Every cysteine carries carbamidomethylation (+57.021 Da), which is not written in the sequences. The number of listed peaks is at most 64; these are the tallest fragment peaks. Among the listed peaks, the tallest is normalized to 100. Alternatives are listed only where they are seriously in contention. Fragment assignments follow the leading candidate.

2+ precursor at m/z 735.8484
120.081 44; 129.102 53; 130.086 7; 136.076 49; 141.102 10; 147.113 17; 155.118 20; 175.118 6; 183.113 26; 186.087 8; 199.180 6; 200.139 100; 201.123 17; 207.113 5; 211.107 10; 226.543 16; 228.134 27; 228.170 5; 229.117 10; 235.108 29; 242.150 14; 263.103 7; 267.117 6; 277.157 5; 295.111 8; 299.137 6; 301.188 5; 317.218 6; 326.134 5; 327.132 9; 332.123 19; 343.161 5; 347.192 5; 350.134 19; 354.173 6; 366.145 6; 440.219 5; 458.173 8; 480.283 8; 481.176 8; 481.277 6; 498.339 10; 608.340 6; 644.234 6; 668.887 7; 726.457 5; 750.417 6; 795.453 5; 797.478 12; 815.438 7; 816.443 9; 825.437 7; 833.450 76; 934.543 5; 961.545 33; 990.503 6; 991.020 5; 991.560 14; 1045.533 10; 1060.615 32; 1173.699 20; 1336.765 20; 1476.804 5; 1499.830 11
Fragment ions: 147.113: y1 +K | 347.192: y3 +AE | 1045.533: y10 | 263.103: b2 +DF | 129.102: y1-H2O | 130.086: y1-NH3 | 235.108: a2 | 120.081: immonium F | 136.076: immonium Y
Top candidate: DFYGGDLWGIAEK (highly likely, 90%)
Formula: C69H95N15O21
Calculated monoisotopic mass: 1469.6827 Da
Error: -0.3 ppm
Backbone bonds with an ion: 4 of 12
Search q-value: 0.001
Protein match: Glycosidase (Ferpe_0279, H9UA77)
Protein positions: 68-80
Order taken from the database: D1-F2, G4-I10, A11-E12
Likely co-fragmented peptide: NLDSFMYYIVKPQQYGLK, 3+, precursor 736.38. Ions: 228.134: b2 | 317.218: y3 | 343.161: b3 | 480.283: y4 | 608.340: y5 | 833.450: y7 | 961.545: y8 | 1060.615: y9 | 1173.699: y10 | 1336.765: y11 | 1499.830: y12

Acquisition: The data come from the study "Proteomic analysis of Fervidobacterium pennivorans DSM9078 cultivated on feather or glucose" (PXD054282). organism=Fervidobacterium pennivorans DSM 9078. The study asks which enzymes the thermophilic anaerobe Fervidobacterium pennivorans DSM 9078 uses to degrade chicken feather keratin. Cells were grown with feather or glucose as the sole carbon source, and both the cellular proteome and the exoproteome were analysed by label-free shotgun proteomics. Recorded for this sample: strain: DSM 9078; genome: CP003260. Proteins were proteolysed with trypsin. Spectra were acquired on Orbitrap Exploris 480.